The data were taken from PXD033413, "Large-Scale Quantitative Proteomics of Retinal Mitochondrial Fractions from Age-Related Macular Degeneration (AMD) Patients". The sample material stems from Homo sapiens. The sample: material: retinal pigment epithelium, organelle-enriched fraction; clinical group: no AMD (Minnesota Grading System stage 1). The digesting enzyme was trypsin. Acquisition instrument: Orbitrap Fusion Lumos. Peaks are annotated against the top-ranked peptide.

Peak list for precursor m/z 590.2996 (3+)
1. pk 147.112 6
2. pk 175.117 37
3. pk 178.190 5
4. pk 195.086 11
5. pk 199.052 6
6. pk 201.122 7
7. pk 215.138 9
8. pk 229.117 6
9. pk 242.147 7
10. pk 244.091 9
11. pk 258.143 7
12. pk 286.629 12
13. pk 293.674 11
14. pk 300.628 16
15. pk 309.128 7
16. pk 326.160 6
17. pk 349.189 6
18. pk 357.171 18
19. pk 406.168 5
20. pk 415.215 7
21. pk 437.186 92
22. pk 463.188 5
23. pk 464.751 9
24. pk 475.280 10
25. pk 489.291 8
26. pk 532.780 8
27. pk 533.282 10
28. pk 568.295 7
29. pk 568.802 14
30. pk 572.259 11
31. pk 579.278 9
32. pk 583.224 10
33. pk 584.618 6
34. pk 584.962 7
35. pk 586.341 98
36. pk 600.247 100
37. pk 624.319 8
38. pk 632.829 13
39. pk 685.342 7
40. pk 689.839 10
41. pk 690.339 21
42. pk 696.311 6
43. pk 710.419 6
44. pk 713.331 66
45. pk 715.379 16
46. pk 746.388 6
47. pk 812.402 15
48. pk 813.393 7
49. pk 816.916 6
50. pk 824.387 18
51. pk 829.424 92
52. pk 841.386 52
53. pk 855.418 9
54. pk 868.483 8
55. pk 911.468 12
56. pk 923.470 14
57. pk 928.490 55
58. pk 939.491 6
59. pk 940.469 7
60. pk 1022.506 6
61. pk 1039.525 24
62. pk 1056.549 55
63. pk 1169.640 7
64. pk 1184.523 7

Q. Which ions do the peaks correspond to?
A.
* 175.117 = y1 +R
* 489.291 = y3 +WK
* 586.341 = y4 +P
* 293.674 = y4++
* 715.379 = y5 +E
* 829.424 = y6 +N
* 415.215 = y6++
* 928.490 = y7 +V
* 464.751 = y7++
* 1056.549 = y8 +Q
* 1169.640 = y9 +I
* 195.086 = b2 +HG
* 309.128 = b3 +N
* 437.186 = b4 +Q
* 600.247 = b5 +Y
* 300.628 = b5++
* 713.331 = b6 +I
* 357.171 = b6++
* 841.386 = b7 +Q
* 349.189 = y5-H2O++
* 812.402 = y6-NH3
* 911.468 = y7-NH3
* 1039.525 = y8-NH3
* 583.224 = b5-NH3
* 696.311 = b6-NH3
* 813.393 = a7
* 584.618 = precursor-NH3+++
* 242.147 = int(IQ)
* 244.091 = int(NE)
* 406.168 = int(NQY)
* 463.188 = int(GNQY)

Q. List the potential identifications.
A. {"HGNQYIQVNEPWKR": "very high, 99%"}

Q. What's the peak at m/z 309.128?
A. m/z 309.128, ion b3, the first 3 residues (HGN), charge 1+.

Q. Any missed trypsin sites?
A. 1 missed: after K13.

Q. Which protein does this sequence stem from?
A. Methionine--tRNA ligase, cytoplasmic (MARS1, P56192), residues 714 to 727.